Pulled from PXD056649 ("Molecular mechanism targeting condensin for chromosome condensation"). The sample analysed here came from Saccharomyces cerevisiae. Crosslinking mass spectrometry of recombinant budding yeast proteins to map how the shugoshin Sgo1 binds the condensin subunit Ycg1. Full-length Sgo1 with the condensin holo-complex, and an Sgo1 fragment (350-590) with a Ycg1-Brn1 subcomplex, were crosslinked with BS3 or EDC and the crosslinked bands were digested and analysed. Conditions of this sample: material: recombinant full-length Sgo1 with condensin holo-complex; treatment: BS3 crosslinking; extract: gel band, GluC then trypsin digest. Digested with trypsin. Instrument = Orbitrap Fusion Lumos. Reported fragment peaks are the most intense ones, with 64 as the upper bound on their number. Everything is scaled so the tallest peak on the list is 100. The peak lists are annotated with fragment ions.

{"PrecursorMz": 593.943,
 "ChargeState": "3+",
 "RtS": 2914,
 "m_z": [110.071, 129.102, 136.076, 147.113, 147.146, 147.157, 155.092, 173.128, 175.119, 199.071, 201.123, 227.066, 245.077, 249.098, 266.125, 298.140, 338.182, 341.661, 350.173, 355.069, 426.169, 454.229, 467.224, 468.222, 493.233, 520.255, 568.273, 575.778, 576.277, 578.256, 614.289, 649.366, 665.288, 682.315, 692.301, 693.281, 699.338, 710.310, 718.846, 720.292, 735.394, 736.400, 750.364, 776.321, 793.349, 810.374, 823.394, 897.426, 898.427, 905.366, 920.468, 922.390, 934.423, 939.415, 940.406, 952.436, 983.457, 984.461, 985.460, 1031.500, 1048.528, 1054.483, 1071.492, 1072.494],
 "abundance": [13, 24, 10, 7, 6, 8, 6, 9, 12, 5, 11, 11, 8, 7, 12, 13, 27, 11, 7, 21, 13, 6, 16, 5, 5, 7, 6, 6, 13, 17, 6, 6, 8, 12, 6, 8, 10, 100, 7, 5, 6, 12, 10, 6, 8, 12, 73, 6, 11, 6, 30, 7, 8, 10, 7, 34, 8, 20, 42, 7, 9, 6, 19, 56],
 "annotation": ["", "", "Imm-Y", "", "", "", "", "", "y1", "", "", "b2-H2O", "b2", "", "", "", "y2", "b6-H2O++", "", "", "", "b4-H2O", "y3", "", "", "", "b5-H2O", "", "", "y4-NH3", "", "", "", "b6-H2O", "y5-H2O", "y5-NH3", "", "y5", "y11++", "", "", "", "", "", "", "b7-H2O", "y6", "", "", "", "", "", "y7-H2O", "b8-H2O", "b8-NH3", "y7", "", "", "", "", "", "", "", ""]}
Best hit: EDVKNNQELDQEYR - confident
Mods: none
Bond coverage: 8 of 13
Stretches of unproven order: E1-D2, K4-Q7, D10-Q11